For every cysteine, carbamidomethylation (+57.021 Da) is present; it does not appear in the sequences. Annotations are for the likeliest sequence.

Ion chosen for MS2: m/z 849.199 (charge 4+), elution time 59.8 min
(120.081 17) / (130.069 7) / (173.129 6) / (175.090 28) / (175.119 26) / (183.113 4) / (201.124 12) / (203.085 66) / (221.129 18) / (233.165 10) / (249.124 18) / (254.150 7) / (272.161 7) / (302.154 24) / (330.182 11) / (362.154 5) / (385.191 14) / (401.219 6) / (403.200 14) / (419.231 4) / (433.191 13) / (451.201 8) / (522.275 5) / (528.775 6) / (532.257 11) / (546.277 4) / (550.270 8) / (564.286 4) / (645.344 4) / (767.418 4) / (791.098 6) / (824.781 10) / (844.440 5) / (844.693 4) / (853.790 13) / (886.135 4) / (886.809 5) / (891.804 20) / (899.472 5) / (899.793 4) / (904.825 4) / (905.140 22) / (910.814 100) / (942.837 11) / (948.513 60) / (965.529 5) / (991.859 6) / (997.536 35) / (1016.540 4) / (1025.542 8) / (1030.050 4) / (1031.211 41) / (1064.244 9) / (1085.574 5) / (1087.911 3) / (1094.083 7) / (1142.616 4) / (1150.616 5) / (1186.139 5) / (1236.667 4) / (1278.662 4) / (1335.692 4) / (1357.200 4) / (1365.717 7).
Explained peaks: [(175.12, "y1 +R"), (528.78, "y8++"), (965.53, "y15++"), (1030.05, "y16++ +E"), (1094.08, "y17++ +Q"), (1150.62, "y18++ +I"), (767.42, "y18+++"), (1186.14, "y19++ +A"), (791.10, "y19+++"), (1236.67, "y20++ +T"), (824.78, "y20+++"), (853.79, "y21+++ +S"), (891.80, "y22+++ +N"), (1365.72, "y23++ +G"), (910.81, "y23+++"), (948.51, "y24+++ +I"), (997.54, "y25+++ +F"), (1031.21, "y26+++ +T"), (1064.24, "y27+++ +V"), (1087.91, "y28+++ +A"), (203.09, "b2 +MA"), (302.15, "b3 +V"), (403.20, "b4 +T"), (550.27, "b5 +F"), (1357.20, "b24++"), (905.14, "b24+++"), (1085.57, "y17-NH3++"), (385.19, "b4-H2O"), (532.26, "b5-H2O"), (645.34, "b6-H2O"), (175.09, "a2"), (522.28, "a5"), (844.44, "parent-H2O++++"), (844.69, "parent-NH3++++"), (173.13, "VT-CO internal"), (183.11, "VT-H2O internal"), (201.12, "VT internal"), (221.13, "TF-CO internal"), (249.12, "TF internal"), (254.15, "AVT-H2O internal"), (272.16, "AVT internal"), (419.23, "AVTF internal"), (451.20, "FTAM internal"), (120.08, "immonium F")]
Candidate peptides:
1. MAVTFIGNSTAIQELFKRISEQFTAMFRR as its M+1 isotope (confidence 0.90)
Chemical formula: C152H242N42O42S2 | Bond coverage: 17 of 28 | Source protein: Tubulin beta chain (TUBB, P07437) | Residues: 363-391

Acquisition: Sample species: Homo sapiens. Digestion protease: trypsin. The fragments were produced by HCD.